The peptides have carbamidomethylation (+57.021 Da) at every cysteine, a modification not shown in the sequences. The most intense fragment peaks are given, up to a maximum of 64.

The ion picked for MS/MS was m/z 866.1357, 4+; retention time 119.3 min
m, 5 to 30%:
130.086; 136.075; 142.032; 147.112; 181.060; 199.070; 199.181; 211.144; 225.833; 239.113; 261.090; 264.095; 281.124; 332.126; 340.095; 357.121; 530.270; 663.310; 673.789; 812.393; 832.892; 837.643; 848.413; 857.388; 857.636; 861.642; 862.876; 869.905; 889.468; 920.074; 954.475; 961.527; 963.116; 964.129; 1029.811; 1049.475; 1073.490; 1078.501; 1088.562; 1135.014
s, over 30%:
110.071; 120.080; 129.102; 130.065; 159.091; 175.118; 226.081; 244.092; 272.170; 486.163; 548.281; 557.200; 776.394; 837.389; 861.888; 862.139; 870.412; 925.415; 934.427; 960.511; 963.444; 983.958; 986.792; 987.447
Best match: ENMEAIS(+79.97)PLKNGMVEDWDSFQAILDHTYK - good, 90%
PTMs: phosphorylation on S7 | Matched intensity: 73% | Source protein: Actin-like protein 6A (ACTL6A, O96019) | Residues: 80-108 | Precursor neutral mass: 3460.514 Da | Residues the ladder does not order: E1-N2, S7-P8, L9-K10, N11-G12, W17-F20, H26-Y28
Assignments: {"120.080": "immonium F", "159.091": "immonium W", "934.427": "y15 2+", "244.092": "b2", "983.958": "y16 2+", "226.081": "b2-H2O", "110.071": "immonium H", "129.102": "y1-H2O", "925.415": "y23 3+", "960.511": "y8", "862.139": "parent-NH3 4+ 13C", "986.792": "y25 3+", "963.444": "y24 3+ 13C", "486.163": "b4-H2O", "548.281": "y4", "861.888": "parent-NH3 4+", "870.412": "y14 2+ 13C", "557.200": "b5-H2O", "776.394": "y6", "837.389": "y21 3+", "1073.490": "y27 3+", "1029.811": "y26 3+", "673.789": "b12-H2O 2+", "261.090": "internal ME", "357.121": "b3-H2O", "889.468": "y7", "136.075": "immonium Y", "812.393": "y13 2+", "147.112": "y1", "663.310": "y5", "869.905": "y14 2+", "530.270": "y4-H2O", "1135.014": "y19 2+", "130.086": "y1-NH3", "332.126": "internal MEA", "963.116": "y24 3+", "1088.562": "y9", "1049.475": "y17 2+", "239.113": "internal HT", "861.642": "parent-H2O 4+", "211.144": "internal PL"}

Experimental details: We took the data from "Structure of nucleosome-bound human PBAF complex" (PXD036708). The sample analysed here came from Homo sapiens. Experimental condition: strain: Expi293F; material: purified recombinant PBAF complex bound to acetylated nucleosome; treatment: DSS cross-linking with ADP-BeF3. Digestion was done with trypsin. Data were collected with HCD fragmentation on Q Exactive.